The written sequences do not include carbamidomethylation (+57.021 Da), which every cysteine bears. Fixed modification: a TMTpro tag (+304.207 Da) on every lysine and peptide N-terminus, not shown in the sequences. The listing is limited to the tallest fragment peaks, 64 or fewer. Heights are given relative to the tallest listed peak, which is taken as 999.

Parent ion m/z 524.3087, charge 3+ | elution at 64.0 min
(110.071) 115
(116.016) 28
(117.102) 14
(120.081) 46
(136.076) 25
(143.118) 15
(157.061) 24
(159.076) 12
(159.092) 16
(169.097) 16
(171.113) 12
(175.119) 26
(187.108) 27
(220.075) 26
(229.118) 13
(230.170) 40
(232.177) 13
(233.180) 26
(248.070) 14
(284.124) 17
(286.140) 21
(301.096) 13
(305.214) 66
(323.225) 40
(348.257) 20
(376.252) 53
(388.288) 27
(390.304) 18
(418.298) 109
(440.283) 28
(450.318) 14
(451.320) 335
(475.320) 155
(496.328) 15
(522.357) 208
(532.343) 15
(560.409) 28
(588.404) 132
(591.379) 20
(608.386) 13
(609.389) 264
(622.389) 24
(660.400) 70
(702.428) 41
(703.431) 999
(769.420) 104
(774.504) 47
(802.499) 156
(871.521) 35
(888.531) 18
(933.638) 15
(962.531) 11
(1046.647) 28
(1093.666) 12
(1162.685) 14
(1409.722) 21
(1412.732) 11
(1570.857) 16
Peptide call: LGLDVCSAK
Certainty: confident, 99%
Modifications: only the fixed ones | Monoisotopic mass: 1569.9046 Da | Mass error: -0.2 ppm | Cleavages seen: 8 of 8 | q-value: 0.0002 | Source protein: trans-L-3-hydroxyproline dehydratase (L3hypdh, A6HC29) | Order not shown by the fragments: none
Assignments: internal GL-CO = 143.118; internal SA = 159.076; internal GL = 171.113; internal CS-CO = 220.075; internal LD = 229.118; internal CS = 248.070; internal GLD = 286.140; tag ion = 305.214; a1 = 390.304; b1 = 418.298; y1 = 451.320; b2 = 475.320; y2 = 522.357; a3 = 560.409; b3 = 588.404; y3-H2O = 591.379; y3 = 609.389; b4 = 703.431; y4 = 769.420; a5 = 774.504; b5 = 802.499; b6 = 962.531

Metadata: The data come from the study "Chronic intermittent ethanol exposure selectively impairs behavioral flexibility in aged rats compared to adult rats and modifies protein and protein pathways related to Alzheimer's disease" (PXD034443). Biological source: Rattus norvegicus. Experimental condition: material: hippocampus; time: aged (70 weeks old at start); tmt mix: ethanol gavage and water gavage rats; fraction: 10. The digesting enzyme was trypsin. The peptides were measured on Q Exactive HF.